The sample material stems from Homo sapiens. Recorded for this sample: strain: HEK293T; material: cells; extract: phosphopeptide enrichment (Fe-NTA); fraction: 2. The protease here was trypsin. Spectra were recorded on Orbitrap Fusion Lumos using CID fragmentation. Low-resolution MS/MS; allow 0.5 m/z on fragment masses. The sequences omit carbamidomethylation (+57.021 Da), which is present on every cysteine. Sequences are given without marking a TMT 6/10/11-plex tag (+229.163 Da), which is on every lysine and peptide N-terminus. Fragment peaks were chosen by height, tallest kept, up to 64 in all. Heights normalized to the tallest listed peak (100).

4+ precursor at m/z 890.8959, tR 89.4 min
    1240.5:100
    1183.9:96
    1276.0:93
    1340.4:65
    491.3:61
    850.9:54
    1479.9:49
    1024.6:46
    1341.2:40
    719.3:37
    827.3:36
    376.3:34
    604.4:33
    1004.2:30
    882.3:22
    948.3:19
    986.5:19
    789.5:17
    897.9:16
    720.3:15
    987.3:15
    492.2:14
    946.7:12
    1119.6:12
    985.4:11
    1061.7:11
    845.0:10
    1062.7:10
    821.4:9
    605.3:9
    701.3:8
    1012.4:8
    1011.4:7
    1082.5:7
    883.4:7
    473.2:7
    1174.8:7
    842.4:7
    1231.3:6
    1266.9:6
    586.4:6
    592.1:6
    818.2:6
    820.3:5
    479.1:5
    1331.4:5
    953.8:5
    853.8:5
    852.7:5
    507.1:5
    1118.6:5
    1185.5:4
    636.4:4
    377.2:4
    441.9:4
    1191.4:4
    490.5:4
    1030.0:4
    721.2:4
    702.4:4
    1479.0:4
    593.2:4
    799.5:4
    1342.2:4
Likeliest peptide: EPLEDGDPEDDRT[+79.9663]LDDDELAEYDLDK
How sure: near certain
Calculated mass: 3559.5657 Da | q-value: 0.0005 | Source protein: Periodic tryptophan protein 1 homolog (PWP1, Q13610) | Residues: 74-99 | Precursor neutral mass: 3559.554 Da | Order not shown by the fragments: E1-D7, E9-R12, T13-L14, D17-E18, L19-A20
Fragment ions:
y1 376.3
y1 13C 377.2
y5(2+) 441.9
y2-H2O 473.2
y2 491.3
y2 13C 492.2
y3-H2O 586.4
y3 604.4
y3 13C 605.3
y4-H2O 701.3
y4 719.3
y4 13C 720.3
b12(2+) 799.5
y18(3+) 827.3
a6 842.4
y5 882.3
y5 13C 883.4
y20(3+) or b14-H3PO4(2+) 897.9
b14(2+) 946.7
b7 985.4
b15(2+) 1004.2
b16-H3PO4(2+) 1012.4
b16(2+) 1061.7
b18(2+) 1183.9
b20(2+) 1276.0
b21(2+) 1340.4
b23(2+) 1479.0